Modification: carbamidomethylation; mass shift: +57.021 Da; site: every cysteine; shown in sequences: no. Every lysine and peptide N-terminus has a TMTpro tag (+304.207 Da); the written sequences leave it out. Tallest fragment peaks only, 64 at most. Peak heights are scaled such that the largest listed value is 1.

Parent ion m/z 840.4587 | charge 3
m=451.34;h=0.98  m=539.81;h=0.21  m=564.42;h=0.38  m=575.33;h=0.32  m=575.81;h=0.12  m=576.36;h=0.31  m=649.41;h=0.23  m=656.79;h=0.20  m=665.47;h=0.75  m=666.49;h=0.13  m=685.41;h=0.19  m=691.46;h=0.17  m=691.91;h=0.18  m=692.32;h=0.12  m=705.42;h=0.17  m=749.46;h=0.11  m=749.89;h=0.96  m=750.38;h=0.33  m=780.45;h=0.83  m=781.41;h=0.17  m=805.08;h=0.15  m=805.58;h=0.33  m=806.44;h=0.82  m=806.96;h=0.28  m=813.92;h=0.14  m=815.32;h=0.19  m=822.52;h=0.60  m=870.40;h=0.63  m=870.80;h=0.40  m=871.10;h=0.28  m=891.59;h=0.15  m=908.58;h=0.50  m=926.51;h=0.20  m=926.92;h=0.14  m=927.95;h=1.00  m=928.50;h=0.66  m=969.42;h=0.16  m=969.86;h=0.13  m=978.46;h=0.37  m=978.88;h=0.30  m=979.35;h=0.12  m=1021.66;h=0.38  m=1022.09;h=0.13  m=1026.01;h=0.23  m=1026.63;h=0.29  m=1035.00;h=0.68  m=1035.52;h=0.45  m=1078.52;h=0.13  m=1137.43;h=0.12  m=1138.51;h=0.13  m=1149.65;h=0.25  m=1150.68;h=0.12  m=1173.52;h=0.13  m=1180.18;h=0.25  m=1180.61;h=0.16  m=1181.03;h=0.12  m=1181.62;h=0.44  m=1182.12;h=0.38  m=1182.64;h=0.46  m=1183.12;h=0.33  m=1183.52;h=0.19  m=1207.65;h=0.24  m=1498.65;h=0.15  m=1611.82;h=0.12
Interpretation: RDEPYLAYGELQDTLK
Match probability: 99%
Modifications: only the fixed ones
Elemental formula: C101[13C]14H181N23[15N]4O35
Calculated monoisotopic mass: 2518.3564 Da
Bonds covered: 11 of 15
Source protein: NADH-quinone oxidoreductase subunit D (nuoD, A0A291QD97)
Location: 248-263
Organism: Streptomyces formicae
Explained peaks:
- y1, 451.34
- b6++, 539.81
- y2, 564.42
- b7++, 575.33
- b8++, 656.79
- y3, 665.47
- y3 isotope, 666.49
- b9++, 685.41
- b3, 705.42
- b10++, 749.89
- y4, 780.45
- y4 isotope, 781.41
- b11++, 806.44
- b12++, 870.40
- y5-NH3, 891.59
- y5, 908.58
- b13++, 927.95
- b14++, 978.46
- y6, 1021.66
- b15-H2O++, 1026.01
- b15++, 1035.00
- b6, 1078.52
- b7, 1149.65
- y7, 1150.68
- y8, 1207.65
- b10, 1498.65
- b11, 1611.82

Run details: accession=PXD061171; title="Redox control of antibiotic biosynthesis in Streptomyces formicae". The sample material stems from Streptomyces formicae. Sample conditions: material: whole-cell biomass; medium: SFM agar; time: 5 days growth. Protein digestion was performed with trypsin. Instrument: Orbitrap Eclipse (fragmentation by CID). Fragment tolerance: 0.5 m/z.